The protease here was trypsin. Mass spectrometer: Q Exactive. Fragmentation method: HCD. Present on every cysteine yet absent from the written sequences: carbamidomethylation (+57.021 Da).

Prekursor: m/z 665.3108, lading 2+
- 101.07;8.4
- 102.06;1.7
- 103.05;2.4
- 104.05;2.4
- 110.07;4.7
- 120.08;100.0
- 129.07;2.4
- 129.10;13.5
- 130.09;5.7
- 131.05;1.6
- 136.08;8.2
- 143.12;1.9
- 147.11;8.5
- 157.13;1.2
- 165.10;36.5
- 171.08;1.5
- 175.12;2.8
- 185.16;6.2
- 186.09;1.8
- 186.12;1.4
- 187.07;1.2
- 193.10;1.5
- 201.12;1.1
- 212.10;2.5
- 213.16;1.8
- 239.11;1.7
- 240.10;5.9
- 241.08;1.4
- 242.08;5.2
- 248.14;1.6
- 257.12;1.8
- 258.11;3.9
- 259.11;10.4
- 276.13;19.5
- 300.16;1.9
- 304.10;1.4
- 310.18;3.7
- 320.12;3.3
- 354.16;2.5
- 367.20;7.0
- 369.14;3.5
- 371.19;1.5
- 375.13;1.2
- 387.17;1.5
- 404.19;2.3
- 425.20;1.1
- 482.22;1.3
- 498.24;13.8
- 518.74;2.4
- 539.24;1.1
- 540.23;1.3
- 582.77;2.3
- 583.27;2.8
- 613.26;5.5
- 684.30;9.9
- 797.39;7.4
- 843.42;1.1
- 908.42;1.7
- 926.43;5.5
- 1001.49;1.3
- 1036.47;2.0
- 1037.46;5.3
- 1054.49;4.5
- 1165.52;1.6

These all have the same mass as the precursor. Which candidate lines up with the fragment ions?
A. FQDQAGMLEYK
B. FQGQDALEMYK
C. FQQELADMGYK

Option C: FQQELADMGYK. Matched b and y ions stand at 4 for A, 4 for B and 11 for C.

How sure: near certain, 99%
Marked peaks: y_1 (147.11), y_2 (310.18), y_3 (367.20), y_4 (498.24), y_5 (613.26), y_6 (684.30), y_7 (797.39), y_8 (926.43), y_9 (1054.49), b_2 (276.13), b_3 (404.19), y_1-H2O (129.10), y_1-NH3 (130.09), y_8-H2O (908.42), y_9-H2O (1036.47), y_9-NH3 (1037.46), y_9-H2O^2 (518.74), y_10-H2O^2 (582.77), b_2-NH3 (259.11), b_3-NH3 (387.17), a_2 (248.14), internal-AD (187.07), internal-QE-H2O (240.10), internal-QQ (257.12), internal-QE (258.11), internal-LAD (300.16), internal-DMG (304.10), internal-QEL (371.19), internal-ADMG (375.13), Q immonium (101.07), E immonium (102.06), M immonium (104.05), F immonium (120.08), Y immonium (136.08), y_10-H2O^2+i (583.27)